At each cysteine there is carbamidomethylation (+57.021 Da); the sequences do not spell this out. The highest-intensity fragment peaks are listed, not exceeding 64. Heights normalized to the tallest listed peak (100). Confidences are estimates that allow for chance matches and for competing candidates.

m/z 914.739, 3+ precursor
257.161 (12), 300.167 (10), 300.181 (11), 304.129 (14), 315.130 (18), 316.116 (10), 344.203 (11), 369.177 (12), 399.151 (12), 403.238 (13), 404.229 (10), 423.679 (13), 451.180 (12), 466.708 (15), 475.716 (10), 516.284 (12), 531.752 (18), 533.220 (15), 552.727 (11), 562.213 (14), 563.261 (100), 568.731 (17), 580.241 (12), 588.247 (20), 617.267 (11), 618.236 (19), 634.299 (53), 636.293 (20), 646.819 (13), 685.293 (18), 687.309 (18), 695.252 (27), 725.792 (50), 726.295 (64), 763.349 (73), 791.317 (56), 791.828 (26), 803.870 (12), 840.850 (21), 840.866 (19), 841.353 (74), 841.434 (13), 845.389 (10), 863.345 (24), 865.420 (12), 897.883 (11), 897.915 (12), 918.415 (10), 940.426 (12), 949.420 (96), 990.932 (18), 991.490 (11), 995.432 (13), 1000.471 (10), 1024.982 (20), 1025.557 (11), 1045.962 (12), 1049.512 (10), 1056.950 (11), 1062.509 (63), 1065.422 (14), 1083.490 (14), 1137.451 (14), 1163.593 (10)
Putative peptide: EEGYTDPAMAAQDAMVLWEACQQK
Confidence: probable
Modified residues: only the fixed ones | Matched intensity: 43% | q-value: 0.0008 | Source protein: Annexin A10 (ANXA10, Q9UJ72) | Taxon: Homo sapiens | Precursor neutral mass: 2741.195 Da | Order taken from the database: E1-G3, Y4-D6, P7-A8, M9-A10, Q12-A14, M15-V16, C21-K24
Assigned peaks:
563.261 → y4
634.299 → y5 +A
763.349 → y6 +E
949.420 → y7 +W
1062.509 → y8 +L
531.752 → y8++
646.819 → y10++ +MV
803.870 → y13++ +QDA
940.426 → y16++ +MAA
316.116 → b3 +EEG
695.252 → b6 +YTD
863.345 → b8 +PA
1065.422 → b10 +MA
257.161 → y2-H2O
617.267 → y5-NH3
466.708 → y7-NH3++
562.213 → b5-H2O
315.130 → int AQD
344.203 → int MVL
451.180 → int EGYT

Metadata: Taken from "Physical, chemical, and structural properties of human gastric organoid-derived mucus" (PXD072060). The study covers Homo sapiens and Sus scrofa domesticus. Digestion protease: trypsin. Instrument used: Bruker Daltonics timsTOF series.